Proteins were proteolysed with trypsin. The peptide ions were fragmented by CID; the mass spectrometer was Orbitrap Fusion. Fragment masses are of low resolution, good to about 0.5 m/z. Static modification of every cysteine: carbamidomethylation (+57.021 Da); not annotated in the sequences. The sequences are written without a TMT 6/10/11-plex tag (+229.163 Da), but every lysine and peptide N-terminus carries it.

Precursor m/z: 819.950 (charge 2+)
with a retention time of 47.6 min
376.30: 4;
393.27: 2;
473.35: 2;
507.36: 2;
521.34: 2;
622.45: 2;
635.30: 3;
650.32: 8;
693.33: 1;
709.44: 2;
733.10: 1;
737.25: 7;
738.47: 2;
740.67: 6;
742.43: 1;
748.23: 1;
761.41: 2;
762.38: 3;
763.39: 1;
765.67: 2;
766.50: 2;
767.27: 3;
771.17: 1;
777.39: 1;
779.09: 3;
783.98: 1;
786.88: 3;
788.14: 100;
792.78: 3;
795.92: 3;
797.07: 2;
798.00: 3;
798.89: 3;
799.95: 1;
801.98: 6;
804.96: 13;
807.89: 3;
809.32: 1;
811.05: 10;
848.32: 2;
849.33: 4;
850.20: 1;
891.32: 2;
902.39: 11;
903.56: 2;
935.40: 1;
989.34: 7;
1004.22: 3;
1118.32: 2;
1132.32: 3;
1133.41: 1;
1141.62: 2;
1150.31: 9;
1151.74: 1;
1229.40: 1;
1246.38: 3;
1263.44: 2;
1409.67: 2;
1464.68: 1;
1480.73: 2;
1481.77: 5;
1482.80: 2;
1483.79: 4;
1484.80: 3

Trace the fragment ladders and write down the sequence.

From precursor m/z 819.950 and charge 2+, the neutral mass comes to 1637.885 Da.

Reading from the C-terminal end, the y series starts at water plus a proton (19.018):
y1 376.30: +357.28 = K(+229.16)
y2 507.36: +131.06 = M
y3 635.30: +127.94 = Q
y ion 902.39: +267.09 = a gap that this step does not resolve
y ion 989.34: +86.95 = S
y ion 1118.32: +128.98 = E
Taking the last y ion from MH+ leaves 520.57 = possibly C(+57.02) + M, or Q + Y, after taking off the terminal +229.16

Reading from the N-terminal end, the b series starts at a proton (1.007):
b1 393.27: +392.26 = Y with the terminal +229.16
b2 521.34: +128.07 = Q
b3 650.32: +128.98 = E
b4 737.25: +86.93 = S
b ion 1132.32: +395.07 = a gap that this step does not resolve
b ion 1263.44: +131.12 = M
From the final b ion to the full peptide (MH+, water subtracted): 357.44 = K(+229.16)

From these steps alone: YQES(267.09 Da)QMK.

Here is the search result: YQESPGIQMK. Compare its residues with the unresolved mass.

- PGI: calculated 267.158, observed 267.09
The whole peptide comes to 1637.885 Da, against 1637.885 measured.

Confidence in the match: 99%
Peak labels:
376.30  y1
507.36  y2
635.30  y3
902.39  y6
989.34  y7
1118.32  y8
393.27  b1
521.34  b2
650.32  b3
737.25  b4
1132.32  b8
1263.44  b9
811.05  p-H2O++
903.56  y6 M+1
1133.41  b8 M+1